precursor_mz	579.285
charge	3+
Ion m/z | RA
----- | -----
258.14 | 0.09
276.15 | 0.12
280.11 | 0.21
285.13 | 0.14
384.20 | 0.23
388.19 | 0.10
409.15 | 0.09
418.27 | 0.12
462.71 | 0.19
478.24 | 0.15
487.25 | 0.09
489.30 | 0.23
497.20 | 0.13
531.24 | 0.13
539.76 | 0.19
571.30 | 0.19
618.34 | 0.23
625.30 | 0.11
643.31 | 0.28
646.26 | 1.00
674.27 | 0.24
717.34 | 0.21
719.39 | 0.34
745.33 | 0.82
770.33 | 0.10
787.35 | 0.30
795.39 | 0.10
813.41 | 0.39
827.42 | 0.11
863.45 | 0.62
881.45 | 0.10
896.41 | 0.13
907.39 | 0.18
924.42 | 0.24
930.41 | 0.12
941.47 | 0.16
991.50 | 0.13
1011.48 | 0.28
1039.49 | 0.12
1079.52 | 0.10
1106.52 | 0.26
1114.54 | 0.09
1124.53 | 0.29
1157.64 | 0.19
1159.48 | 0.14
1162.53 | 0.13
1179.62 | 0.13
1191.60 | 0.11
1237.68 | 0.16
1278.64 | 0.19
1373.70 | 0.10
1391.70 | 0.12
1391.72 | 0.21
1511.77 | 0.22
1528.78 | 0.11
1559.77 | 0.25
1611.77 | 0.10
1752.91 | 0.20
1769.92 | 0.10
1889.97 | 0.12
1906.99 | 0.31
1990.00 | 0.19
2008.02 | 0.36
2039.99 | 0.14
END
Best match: FHVM[+15.9949]DVQGSTEASAIK (0.99)
Modifications: oxidation on M4
Elemental formula: C74H118N20O26S
Explained intensity: 34%
Bond coverage: 11 of 15
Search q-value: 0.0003
Protein: Protein disulfide-isomerase A4 (Pdia4, P08003)
Residues: 364-379
Precursor neutral mass: 1734.833 Da
Order not shown by the fragments: F1-H2, S13-K16
Identified fragments:
m/z 646.26: b5
m/z 745.33: b6
m/z 863.45: y9
m/z 719.39: y7
m/z 384.20: b3
m/z 489.30: y5
m/z 618.34: y6
m/z 717.34: a6
m/z 285.13: b2
m/z 531.24: b4
m/z 991.50: y10
m/z 418.27: y4
m/z 930.41: b8
m/z 487.25: y10-H2O^2+

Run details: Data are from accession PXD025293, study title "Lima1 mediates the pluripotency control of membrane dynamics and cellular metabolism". Sampled organism(s): Mus musculus. The sample: treatment: proximity-dependent biotinylation of Lima1 interactors; extract: anti-biotin antibody enrichment of biotinylated peptides. For digestion, trypsin was used. Instrument = timsTOF Pro. Fragment m/z values are singly charged equivalents where a charge could be assigned, and as recorded otherwise.